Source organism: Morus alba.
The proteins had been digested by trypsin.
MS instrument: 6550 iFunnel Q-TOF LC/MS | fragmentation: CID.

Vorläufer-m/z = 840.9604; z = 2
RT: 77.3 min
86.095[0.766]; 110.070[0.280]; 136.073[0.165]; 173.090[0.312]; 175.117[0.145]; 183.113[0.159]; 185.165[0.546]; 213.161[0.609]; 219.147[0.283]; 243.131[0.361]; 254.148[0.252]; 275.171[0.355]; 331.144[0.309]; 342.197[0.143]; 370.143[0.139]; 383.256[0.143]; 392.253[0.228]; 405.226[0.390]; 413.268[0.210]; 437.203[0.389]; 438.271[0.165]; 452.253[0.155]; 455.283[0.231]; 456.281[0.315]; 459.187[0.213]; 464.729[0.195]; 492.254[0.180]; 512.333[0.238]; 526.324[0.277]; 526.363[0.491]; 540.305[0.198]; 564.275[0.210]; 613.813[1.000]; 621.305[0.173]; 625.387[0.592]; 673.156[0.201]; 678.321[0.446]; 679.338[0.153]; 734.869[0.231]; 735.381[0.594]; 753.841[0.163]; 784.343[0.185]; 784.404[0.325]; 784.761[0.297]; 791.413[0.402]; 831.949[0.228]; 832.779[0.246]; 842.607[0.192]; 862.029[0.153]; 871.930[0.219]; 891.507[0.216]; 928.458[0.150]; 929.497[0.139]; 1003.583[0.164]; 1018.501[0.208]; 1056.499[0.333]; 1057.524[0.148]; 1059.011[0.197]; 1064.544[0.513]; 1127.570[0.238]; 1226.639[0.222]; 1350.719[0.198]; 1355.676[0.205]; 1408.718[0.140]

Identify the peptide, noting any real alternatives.
* LVLEVAQHLGESMVR	0.99

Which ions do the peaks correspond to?
86.095 → imm. L/I
110.070 → imm. H
175.117 → y1+
185.165 → a2+
213.161 → b2+
243.131 → int. LE
342.197 → int. VLE
405.226 → y3+
455.283 → b4+
464.729 → y8++
492.254 → y4+
564.275 → y10++
613.813 → y11++
621.305 → y5+
625.387 → b6+
678.321 → y6+
734.869 → y13++
784.404 → y14++
791.413 → y7+
831.949 → p-H2O++
928.458 → y8+
1003.583 → b9+
1056.499 → y9+
1127.570 → y10+
1226.639 → y11+
1355.676 → y12+

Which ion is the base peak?
m/z: 613.813 | Ion: y11++ | Description: the last 11 residues (VAQHLGESMVR), charge 2+

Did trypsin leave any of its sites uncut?
No missed cleavages.

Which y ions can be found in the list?
y1, y3, y4, y5, y6, y7, y8, y9, y10, y11, y12, y13 and y14.

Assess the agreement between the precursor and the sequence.
theoretical_mz=840.9587; error=+2.0 ppm.